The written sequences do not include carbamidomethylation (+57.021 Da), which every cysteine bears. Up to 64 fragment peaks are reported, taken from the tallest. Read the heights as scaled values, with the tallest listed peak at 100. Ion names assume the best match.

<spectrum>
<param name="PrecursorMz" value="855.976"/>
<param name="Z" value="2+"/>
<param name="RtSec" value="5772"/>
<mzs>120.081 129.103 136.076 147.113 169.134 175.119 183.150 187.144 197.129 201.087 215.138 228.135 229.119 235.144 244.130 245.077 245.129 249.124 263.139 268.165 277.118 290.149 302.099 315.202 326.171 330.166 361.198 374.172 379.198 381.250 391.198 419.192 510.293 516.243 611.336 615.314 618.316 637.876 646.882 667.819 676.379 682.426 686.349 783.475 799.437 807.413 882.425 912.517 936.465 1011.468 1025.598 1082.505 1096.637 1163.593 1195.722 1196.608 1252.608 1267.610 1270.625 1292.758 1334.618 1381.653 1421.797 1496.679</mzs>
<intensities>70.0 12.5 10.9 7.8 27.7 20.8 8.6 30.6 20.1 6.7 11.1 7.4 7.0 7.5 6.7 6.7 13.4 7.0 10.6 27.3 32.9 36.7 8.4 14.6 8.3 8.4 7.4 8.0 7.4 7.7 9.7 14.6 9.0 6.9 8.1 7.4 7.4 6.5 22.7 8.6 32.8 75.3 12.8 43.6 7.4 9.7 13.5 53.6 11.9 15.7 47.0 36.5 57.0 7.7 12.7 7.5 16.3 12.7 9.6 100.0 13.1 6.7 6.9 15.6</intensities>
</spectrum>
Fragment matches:
175.119 y1 +R
682.426 y6
783.475 y7 +T
912.517 y8 +E
1025.598 y9 +L
1096.637 y10 +A
1292.758 y12 +PV
646.882 y12++
1421.797 y13 +E
290.149 b3 +AAF
419.192 b4 +E
516.243 b5 +P
615.314 b6 +V
686.349 b7 +A
799.437 b8 +L
637.876 y12-H2O++
391.198 a4
169.134 int PV-CO
197.129 int PV
249.124 int FE-CO
268.165 int PVA
277.118 int FE
326.171 int EPV
374.172 int FEP
381.250 int PVAL
510.293 int PVALE
611.336 int PVALET
120.081 imm F
First choice: AAFEPVALETPPLSLR (prob. 99%)
Molecular formula: C79H127N19O23
Share of listed intensity explained: 64%
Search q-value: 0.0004
Residues the ladder does not order: A1-F3, P11-L15

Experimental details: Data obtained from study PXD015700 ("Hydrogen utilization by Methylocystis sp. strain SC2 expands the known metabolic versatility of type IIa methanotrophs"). Origin (species): Methylocystis hydrogenophila. Experimental condition: strain: SC2; material: cells. Proteolytic enzyme: trypsin. Acquisition was done on Q Exactive.